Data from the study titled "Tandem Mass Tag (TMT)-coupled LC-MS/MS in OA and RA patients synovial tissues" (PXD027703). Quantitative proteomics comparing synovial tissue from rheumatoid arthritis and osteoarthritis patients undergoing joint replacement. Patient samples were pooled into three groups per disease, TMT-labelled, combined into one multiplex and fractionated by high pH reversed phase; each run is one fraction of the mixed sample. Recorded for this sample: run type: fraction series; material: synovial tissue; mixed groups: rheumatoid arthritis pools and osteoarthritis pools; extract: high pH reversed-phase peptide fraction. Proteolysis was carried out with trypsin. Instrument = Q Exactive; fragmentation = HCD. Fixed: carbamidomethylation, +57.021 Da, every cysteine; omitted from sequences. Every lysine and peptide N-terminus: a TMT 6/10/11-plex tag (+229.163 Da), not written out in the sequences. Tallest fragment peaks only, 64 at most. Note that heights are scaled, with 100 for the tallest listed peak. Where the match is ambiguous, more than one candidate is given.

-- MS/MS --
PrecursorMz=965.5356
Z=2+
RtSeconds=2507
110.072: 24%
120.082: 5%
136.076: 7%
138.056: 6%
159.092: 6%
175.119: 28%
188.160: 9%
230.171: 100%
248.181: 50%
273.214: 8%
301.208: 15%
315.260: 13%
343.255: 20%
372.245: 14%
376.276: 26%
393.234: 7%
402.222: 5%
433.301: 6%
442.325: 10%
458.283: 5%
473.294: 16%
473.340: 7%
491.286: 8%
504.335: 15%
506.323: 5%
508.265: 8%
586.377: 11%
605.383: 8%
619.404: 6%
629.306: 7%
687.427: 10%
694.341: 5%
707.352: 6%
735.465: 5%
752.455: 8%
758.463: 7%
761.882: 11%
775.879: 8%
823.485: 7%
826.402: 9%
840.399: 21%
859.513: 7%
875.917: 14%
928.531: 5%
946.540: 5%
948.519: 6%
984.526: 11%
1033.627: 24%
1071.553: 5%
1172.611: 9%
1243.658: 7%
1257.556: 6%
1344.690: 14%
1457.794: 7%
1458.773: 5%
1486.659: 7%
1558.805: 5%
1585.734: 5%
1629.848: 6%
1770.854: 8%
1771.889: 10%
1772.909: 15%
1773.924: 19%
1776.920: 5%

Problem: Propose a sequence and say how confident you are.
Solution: AATITATSPGALWGLDR
How sure: firm

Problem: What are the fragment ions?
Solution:
159.092 → imm W
175.119 → y1
230.171 → intact tag
273.214 → a1
301.208 → b1
372.245 → b2
473.294 → b3
586.377 → b4
629.306 → y5-NH3
687.427 → b5
758.463 → b6
859.513 → b7
928.531 → b8-H2O
946.540 → b8
984.526 → y9
1071.553 → y10
1172.611 → y11
1243.658 → y12
1344.690 → y13
1457.794 → y14
1558.805 → y15
1629.848 → y16

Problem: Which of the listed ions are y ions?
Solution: y1, y9, y10, y11, y12, y13, y14, y15 and y16.

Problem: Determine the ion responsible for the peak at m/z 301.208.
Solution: m/z 301.208 is assigned as b1, that is, the first residue (A), charge 1+.

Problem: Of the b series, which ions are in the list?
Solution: b1, b2, b3, b4, b5, b6, b7 and b8.

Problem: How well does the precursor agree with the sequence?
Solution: The theoretical m/z is 965.5334, which gives an error of +2.3 ppm.